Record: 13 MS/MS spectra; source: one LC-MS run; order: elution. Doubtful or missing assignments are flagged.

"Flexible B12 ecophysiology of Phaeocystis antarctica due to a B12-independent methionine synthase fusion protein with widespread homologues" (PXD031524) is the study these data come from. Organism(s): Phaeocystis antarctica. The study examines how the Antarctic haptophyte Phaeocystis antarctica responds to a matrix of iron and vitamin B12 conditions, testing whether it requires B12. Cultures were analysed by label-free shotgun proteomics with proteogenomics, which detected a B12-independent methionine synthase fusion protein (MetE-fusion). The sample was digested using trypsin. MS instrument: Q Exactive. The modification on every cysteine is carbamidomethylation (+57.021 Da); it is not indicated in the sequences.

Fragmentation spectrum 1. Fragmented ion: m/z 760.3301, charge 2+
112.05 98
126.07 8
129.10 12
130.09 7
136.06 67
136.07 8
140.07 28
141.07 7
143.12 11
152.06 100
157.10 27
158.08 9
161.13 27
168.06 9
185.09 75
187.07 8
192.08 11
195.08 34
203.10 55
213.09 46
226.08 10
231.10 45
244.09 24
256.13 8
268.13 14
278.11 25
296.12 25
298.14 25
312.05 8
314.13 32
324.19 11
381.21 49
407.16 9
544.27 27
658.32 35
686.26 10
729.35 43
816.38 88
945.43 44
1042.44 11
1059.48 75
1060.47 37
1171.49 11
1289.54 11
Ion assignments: none
Suggested sequence: no reliable match

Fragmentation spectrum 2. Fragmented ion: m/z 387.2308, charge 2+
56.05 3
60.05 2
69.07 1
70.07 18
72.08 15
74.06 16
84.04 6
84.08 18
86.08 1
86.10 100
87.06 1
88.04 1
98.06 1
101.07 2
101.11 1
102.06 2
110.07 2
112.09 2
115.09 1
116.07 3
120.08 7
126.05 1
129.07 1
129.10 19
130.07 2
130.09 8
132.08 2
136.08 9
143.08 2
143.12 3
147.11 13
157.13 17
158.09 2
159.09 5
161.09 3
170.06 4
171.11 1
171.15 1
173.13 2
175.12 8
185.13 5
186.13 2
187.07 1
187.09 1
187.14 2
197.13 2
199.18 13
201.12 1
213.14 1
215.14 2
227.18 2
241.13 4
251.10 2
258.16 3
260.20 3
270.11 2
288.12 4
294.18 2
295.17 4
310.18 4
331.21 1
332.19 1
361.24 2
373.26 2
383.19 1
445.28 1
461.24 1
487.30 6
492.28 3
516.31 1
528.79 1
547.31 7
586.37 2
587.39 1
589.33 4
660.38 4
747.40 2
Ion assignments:
| m/z | ion |
|---|---|
| 72.08 | imm. V |
| 112.09 | imm. R-NH3 |
| 158.09 | y1-NH3 |
| 159.09 | imm. W |
| 175.12 | y1 |
| 258.16 | a2 |
| 331.21 | y3 |
| 487.30 | y5 |
| 586.37 | y6 |
Suggested sequence: WVGVVGR with an M+1 precursor - likely, 65%

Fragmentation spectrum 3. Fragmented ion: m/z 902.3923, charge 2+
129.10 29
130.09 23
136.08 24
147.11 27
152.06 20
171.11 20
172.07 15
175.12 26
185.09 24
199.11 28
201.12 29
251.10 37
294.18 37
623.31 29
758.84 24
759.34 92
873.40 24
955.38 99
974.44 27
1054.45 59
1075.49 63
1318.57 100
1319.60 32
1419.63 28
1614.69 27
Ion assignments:
| m/z | ion |
|---|---|
| 129.10 | y1-H2O |
| 130.09 | y1-NH3 |
| 136.08 | imm. Y |
| 147.11 | y1 |
| 171.11 | internal PT-CO |
| 172.07 | b2 |
| 199.11 | internal PT |
| 251.10 | internal SY |
| 294.18 | y2 |
| 623.31 | y5 |
| 758.84 | y14++ |
| 759.34 | y14++ iso1 |
| 873.40 | y7 |
| 974.44 | y8 |
| 1075.49 | y9 |
| 1318.57 | y12 |
| 1419.63 | y13 |
| 1614.69 | y15-NH3 |
Suggested sequence: GNDPTGGETTSYAEEFK with an M+1 precursor - near certain, 99%

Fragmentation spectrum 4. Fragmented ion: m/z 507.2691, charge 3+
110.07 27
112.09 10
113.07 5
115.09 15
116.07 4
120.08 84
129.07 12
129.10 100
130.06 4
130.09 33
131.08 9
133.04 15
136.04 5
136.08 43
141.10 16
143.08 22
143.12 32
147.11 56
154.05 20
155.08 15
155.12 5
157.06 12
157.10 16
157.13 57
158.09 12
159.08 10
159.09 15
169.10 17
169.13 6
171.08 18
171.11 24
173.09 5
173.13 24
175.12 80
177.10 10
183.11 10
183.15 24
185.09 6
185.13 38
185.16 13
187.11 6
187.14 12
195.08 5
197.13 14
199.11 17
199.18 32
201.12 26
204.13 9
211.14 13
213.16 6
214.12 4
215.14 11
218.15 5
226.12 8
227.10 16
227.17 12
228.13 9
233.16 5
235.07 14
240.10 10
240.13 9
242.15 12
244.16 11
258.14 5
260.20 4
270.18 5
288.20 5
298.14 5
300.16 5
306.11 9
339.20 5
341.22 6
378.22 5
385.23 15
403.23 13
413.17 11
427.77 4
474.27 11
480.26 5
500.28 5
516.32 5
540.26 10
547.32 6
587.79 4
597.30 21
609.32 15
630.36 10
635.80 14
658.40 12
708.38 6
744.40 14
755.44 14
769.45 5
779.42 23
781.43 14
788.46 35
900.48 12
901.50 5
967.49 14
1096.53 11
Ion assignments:
| m/z | ion |
|---|---|
| 112.09 | imm. R-NH3 |
| 136.08 | imm. Y |
| 157.13 | a2 |
| 158.09 | y1-NH3 |
| 159.09 | imm. W |
| 175.12 | y1 |
| 185.13 | b2 |
| 214.12 | internal AAA |
| 240.13 | internal AAP |
| 298.14 | internal APE |
| 413.17 | internal PEAD |
| 540.26 | y3 |
| 597.30 | y9++ |
| 781.43 | y5 |
| 967.49 | y7 |
| 1096.53 | y8 |
Suggested sequence: LAAAPEADLKW(ox)YR - likely, 75%

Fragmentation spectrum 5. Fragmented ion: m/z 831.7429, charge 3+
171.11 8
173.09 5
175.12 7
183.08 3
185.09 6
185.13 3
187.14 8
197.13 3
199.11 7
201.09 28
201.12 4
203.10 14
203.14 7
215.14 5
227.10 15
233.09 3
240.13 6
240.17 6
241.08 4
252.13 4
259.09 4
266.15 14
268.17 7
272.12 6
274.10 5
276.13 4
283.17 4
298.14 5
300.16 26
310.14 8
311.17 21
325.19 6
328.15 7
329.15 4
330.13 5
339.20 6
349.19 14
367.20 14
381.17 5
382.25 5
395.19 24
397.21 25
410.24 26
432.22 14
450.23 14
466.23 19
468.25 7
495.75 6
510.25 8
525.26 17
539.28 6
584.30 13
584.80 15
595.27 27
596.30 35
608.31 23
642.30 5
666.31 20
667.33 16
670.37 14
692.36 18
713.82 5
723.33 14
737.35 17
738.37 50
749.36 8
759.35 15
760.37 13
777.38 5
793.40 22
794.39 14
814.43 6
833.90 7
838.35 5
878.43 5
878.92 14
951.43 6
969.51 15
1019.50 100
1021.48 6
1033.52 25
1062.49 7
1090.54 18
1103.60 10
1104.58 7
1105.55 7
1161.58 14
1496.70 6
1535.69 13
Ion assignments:
| m/z | ion |
|---|---|
| 185.13 | y2-H2O |
| 203.14 | y2 |
| 240.13 | b3 |
| 266.15 | internal APP |
| 268.17 | internal PAV |
| 272.12 | internal AEA |
| 283.17 | a4 |
| 298.14 | internal PAE |
| 300.16 | internal AVE |
| 311.17 | b4 |
| 330.13 | internal EAE |
| 339.20 | internal APAV |
| 367.20 | internal TPPA |
| 382.25 | a5 |
| 395.19 | internal PPAE |
| 397.21 | internal PAVE |
| 410.24 | b5 |
| 466.23 | internal PPAEA |
| 468.25 | internal PPATT |
| 525.26 | internal PAVEQ |
| 539.28 | b6 |
| 595.27 | internal PPAEAE |
| 670.37 | y7 |
| 738.37 | b8 |
| 1019.50 | y10 |
| 1090.54 | y11 |
| 1161.58 | y12 |
Suggested sequence: AAPAVEQAPPAEAEAAPETPPATTIA with a sodium ion in place of a proton (+21.982 Da); the site is not settled - toss-up, 40%

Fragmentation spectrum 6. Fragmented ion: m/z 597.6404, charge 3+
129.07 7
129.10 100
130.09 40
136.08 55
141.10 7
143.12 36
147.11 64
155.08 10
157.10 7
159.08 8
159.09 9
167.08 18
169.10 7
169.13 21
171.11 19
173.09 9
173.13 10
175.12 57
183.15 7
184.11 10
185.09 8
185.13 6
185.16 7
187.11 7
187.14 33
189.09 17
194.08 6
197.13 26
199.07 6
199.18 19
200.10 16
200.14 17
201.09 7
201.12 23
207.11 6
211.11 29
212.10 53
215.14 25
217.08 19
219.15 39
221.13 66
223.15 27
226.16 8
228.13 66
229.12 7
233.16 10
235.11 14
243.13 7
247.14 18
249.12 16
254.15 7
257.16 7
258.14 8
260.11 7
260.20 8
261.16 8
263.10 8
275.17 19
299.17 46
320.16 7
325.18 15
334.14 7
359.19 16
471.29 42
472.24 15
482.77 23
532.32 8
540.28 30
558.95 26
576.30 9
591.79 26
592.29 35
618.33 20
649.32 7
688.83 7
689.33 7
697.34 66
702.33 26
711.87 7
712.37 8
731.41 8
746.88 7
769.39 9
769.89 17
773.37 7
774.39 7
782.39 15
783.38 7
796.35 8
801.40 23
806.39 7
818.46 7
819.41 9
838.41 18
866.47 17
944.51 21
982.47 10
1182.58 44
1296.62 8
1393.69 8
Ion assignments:
| m/z | ion |
|---|---|
| 129.10 | y1-H2O |
| 130.09 | y1-NH3 |
| 147.11 | y1 |
| 189.09 | a2 |
| 199.07 | b2-H2O |
| 217.08 | b2 |
| 257.16 | y2-H2O |
| 258.14 | y2-NH3 |
| 275.17 | y2 |
| 471.29 | y4 |
| 618.33 | y5 |
| 702.33 | b6 |
| 731.41 | y6 |
| 783.38 | b7-H2O |
| 801.40 | b7 |
Suggested sequence: DTIKDEVMQIM(ox)PVQK - very likely, 90%

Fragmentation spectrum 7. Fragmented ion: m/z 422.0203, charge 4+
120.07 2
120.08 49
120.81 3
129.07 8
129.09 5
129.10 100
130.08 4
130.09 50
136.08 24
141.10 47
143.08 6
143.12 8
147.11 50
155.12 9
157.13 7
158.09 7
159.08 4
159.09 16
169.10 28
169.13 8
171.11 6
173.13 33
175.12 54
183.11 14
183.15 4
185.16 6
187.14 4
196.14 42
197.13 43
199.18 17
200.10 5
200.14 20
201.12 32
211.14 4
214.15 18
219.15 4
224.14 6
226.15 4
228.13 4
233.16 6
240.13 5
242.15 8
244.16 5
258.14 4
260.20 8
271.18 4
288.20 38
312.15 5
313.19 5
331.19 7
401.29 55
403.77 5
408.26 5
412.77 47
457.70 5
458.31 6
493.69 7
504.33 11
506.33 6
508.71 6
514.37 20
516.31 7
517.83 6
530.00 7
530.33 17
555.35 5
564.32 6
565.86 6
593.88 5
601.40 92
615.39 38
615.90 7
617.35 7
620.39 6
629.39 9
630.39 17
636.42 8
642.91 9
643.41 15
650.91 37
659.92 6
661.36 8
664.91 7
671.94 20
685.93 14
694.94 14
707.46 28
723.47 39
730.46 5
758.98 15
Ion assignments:
| m/z | ion |
|---|---|
| 129.10 | y1-H2O |
| 130.09 | y1-NH3 |
| 141.10 | a2 |
| 147.11 | y1 |
| 169.10 | b2 |
| 240.13 | b3 |
| 260.20 | y2 |
| 506.33 | y14+++ |
| 530.00 | y15+++ |
| 555.35 | y5 |
| 565.86 | b11++ |
| 723.47 | y13++ |
| 758.98 | y14++ |
Suggested sequence: PAAGLLRPVVRPPTIK - toss-up, 60%

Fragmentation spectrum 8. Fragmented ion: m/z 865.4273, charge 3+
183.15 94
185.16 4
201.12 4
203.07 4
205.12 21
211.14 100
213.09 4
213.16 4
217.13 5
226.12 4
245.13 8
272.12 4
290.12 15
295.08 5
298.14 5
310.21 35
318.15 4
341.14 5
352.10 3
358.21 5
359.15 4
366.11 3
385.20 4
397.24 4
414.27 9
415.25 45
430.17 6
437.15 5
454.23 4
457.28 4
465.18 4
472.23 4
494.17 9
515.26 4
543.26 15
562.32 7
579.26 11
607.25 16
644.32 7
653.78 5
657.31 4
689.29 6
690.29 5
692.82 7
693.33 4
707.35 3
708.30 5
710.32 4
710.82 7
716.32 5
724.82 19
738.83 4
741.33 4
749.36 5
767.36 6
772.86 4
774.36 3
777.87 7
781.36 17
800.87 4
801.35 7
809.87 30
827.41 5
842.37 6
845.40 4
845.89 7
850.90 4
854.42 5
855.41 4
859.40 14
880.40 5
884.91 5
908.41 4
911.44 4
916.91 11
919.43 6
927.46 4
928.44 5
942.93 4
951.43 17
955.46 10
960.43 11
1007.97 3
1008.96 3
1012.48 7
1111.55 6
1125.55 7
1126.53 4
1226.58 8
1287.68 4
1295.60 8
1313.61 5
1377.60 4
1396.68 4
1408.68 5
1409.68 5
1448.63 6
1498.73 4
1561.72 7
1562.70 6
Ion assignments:
| m/z | ion |
|---|---|
| 205.12 | y2 |
| 272.12 | internal GVD |
| 310.21 | internal PIV |
| 318.15 | internal GM(ox)I |
| 352.10 | internal MM(diox)G |
| 358.21 | internal LFP |
| 359.15 | internal GVDS |
| 366.11 | internal AMM(diox) |
| 385.20 | internal LGVD |
| 397.24 | y4-H2O |
| 415.25 | y4 |
| 437.15 | b4 |
| 457.28 | internal FPIV |
| 465.18 | internal MM(diox)GI |
| 494.17 | b5 |
| 562.32 | y5 |
| 579.26 | a6 |
| 607.25 | b6 |
| 689.29 | b13++ |
| 690.29 | b7-H2O |
| 708.30 | b7 |
| 724.82 | b14++ |
| 781.36 | b15++ |
| 800.87 | b16-H2O++ |
| 801.35 | b16-NH3++ |
| 809.87 | b16++ |
| 850.90 | b17-NH3++ |
| 859.40 | b17++ |
| 908.41 | b18-NH3++ |
| 916.91 | b18++ |
| 951.43 | b19-H2O++ |
| 960.43 | b19++ |
| 1007.97 | b20-H2O++ |
| 1377.60 | b13 |
| 1448.63 | b14 |
| 1561.72 | b15 |
Suggested sequence: AAMM(diox)GITGM(ox)ITHNALGVDSLFPIVS - toss-up, 55% or AAM(diox)MGITGM(ox)ITHNALGVDSLFPIVS - long shot, 30%
The peaks do not settle the modification site.

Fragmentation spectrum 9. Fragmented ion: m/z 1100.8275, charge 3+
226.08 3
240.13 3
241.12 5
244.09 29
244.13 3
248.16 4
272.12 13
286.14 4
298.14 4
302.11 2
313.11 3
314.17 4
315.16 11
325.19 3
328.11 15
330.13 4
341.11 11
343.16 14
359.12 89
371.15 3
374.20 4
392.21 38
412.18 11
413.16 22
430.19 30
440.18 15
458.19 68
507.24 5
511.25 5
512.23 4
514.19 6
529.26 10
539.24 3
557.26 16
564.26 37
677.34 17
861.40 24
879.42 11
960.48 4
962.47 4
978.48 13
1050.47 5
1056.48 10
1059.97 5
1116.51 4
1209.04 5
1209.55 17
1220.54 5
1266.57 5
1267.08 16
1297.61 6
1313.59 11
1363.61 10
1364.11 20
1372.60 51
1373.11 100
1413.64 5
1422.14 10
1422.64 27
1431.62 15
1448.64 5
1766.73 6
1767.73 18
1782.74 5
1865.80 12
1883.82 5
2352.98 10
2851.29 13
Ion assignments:
| m/z | ion |
|---|---|
| 226.08 | b3-H2O |
| 244.09 | b3 |
| 248.16 | y2 |
| 272.12 | internal GDV |
| 286.14 | internal LGD |
| 314.17 | internal DVV |
| 328.11 | internal PDD |
| 341.11 | b4-H2O |
| 343.16 | internal AGDV |
| 359.12 | b4 |
| 374.20 | y4-H2O |
| 392.21 | y4 |
| 430.19 | a5 |
| 440.18 | b5-H2O |
| 458.19 | b5 |
| 507.24 | y5 |
| 529.26 | a6 |
| 539.24 | b6-H2O |
| 557.26 | b6 |
| 564.26 | y6 |
| 677.34 | y7 |
| 1266.57 | y21++ |
| 1267.08 | y21++ iso1 |
| 1297.61 | y12 |
| 1363.61 | y23-H2O++ |
| 1364.11 | y23-H2O++ iso1 |
| 1372.60 | y23++ |
| 1373.11 | y23++ iso1 |
| 1413.64 | y24-NH3++ |
| 1422.14 | y24++ |
| 1422.64 | y24++ iso1 |
Suggested sequence: DAGDVVPDDW(diox)LWARYPDGYDVWLGDGSTK - long shot, 20% or DAGDVVPDDWLW(diox)ARYPDGYDVWLGDGSTK - long shot, 20%
The peaks do not settle the modification site.

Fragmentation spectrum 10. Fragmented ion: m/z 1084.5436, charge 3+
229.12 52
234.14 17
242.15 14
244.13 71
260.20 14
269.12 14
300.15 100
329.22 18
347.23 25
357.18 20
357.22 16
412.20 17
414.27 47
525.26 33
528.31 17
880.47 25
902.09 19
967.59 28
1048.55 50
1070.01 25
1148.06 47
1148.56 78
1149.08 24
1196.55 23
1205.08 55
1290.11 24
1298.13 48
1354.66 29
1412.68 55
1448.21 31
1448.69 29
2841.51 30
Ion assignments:
| m/z | ion |
|---|---|
| 229.12 | internal DL |
| 234.14 | y2 |
| 242.15 | internal GLA |
| 244.13 | b3 |
| 269.12 | internal PGN |
| 300.15 | internal LAD |
| 329.22 | y3-H2O |
| 347.23 | y3 |
| 357.18 | internal GLAD |
| 357.22 | b4 |
| 525.26 | b6-H2O |
| 880.47 | y8 |
| 1048.55 | y10 |
| 1070.01 | y20++ |
| 1148.06 | y22++ |
| 1148.56 | y22++ iso1 |
| 1196.55 | y23-NH3++ |
| 1205.08 | y23++ |
| 1298.13 | y24++ |
| 1354.66 | y25++ |
| 1412.68 | b14-NH3 |
Suggested sequence: SVGLADLWNGVTTDREPGNYGPAFGSELLSK with an M+1 precursor - very likely, 90%

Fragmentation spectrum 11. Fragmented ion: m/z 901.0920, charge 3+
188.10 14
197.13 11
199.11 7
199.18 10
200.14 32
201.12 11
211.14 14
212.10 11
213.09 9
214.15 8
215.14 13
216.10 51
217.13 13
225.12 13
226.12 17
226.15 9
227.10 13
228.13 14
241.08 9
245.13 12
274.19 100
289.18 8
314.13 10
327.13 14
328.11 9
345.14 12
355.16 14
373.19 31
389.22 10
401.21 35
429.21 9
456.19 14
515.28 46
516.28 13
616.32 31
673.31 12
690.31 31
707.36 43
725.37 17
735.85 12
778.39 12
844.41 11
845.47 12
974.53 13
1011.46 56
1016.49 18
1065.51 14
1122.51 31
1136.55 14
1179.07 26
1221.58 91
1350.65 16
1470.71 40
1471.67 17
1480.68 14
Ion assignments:
| m/z | ion |
|---|---|
| 188.10 | a2 |
| 199.11 | internal EP-CO |
| 201.12 | internal SI |
| 211.14 | internal PL |
| 216.10 | b2 |
| 227.10 | internal EP |
| 228.13 | internal GLG |
| 274.19 | y2 |
| 327.13 | b3-H2O |
| 328.11 | b3-NH3 |
| 345.14 | b3 |
| 389.22 | y3 |
| 690.31 | y5 |
| 844.41 | b8 |
| 1011.46 | y8 |
| 1122.51 | y20++ |
| 1179.07 | y21++ |
| 1221.58 | y10 |
| 1350.65 | y11 |
| 1480.68 | b14 |
Suggested sequence: NTELDTGLGLDSIEPLGTYWDDVR with a sodium ion in place of a proton (+21.982 Da) (unlocalised) - toss-up, 40%

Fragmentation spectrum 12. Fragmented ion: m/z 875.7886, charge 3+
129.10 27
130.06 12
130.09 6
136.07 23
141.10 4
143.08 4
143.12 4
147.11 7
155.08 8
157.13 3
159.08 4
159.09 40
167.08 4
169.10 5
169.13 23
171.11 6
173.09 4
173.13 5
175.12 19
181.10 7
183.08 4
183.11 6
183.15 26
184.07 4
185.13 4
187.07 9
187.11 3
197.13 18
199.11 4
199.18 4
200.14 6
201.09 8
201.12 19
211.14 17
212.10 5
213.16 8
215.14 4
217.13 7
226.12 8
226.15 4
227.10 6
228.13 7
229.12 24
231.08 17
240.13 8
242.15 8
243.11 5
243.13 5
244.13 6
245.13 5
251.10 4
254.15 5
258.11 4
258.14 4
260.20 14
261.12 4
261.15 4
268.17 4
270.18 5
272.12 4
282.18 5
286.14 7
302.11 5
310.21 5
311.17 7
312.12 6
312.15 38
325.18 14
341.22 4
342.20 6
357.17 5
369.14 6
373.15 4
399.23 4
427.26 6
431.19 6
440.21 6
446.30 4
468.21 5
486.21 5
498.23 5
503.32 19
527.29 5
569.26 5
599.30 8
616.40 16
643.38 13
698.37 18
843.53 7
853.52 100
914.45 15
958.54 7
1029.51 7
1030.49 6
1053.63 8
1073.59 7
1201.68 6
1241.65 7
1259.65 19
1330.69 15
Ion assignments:
| m/z | ion |
|---|---|
| 129.10 | y1-H2O |
| 130.09 | y1-NH3 |
| 147.11 | y1 |
| 159.09 | imm. W |
| 173.09 | a2 |
| 183.08 | b2-H2O |
| 201.09 | b2 |
| 215.14 | y4-NH3++ |
| 226.12 | internal GSV-H2O |
| 228.13 | internal GGI |
| 240.13 | internal LGS-H2O |
| 244.13 | internal GSV |
| 258.11 | internal AEG |
| 258.14 | internal LGS |
| 260.20 | y2 |
| 270.18 | internal GVL |
| 286.14 | internal EGV |
| 312.12 | b3-H2O |
| 312.15 | internal PVD |
| 341.22 | internal GGIL |
| 357.17 | internal AEGV |
| 369.14 | b4-H2O |
| 373.15 | internal DWA |
| 446.30 | y4 |
| 468.21 | b5-H2O |
| 486.21 | b5 |
| 498.23 | internal PVDW |
| 503.32 | y5 |
| 599.30 | b6 |
| 616.40 | y6 |
| 698.37 | b7 |
| 843.53 | y9 |
| 914.45 | y18++ |
| 958.54 | y10 |
| 1073.59 | y11 |
| 1241.65 | y13-H2O |
| 1259.65 | y13 |
| 1330.69 | y14 |
Suggested sequence: EAEGVLVVPVDWAADDDGGILGSVLK with an M+1 precursor - near certain, 99%

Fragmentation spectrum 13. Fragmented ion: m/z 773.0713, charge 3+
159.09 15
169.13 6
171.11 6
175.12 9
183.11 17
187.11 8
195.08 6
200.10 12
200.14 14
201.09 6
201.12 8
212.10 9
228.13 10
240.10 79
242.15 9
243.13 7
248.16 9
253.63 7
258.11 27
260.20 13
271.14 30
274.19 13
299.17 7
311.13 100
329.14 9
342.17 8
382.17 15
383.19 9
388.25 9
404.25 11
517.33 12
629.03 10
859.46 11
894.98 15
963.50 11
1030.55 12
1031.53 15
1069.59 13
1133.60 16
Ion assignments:
| m/z | ion |
|---|---|
| 159.09 | imm. W |
| 171.11 | internal AV |
| 200.10 | internal QA |
| 200.14 | internal KA |
| 240.10 | b2-H2O |
| 242.15 | internal LQ |
| 258.11 | b2 |
| 260.20 | y2 |
| 271.14 | internal QAA |
| 299.17 | internal QAV |
| 311.13 | b3-H2O |
| 329.14 | b3 |
| 382.17 | b4-H2O |
| 388.25 | y3 |
| 859.46 | y14++ |
| 894.98 | y15++ |
| 963.50 | y7 |
| 1133.60 | y9 |
Suggested sequence: EQAAQAVEDLKAVEM(ox)WLQIK with an M+1 precursor - likely, 75% or EQAAQAVEDLKAVEMW(ox)LQIK with an M+1 precursor - long shot, 10%
The peaks do not settle the modification site.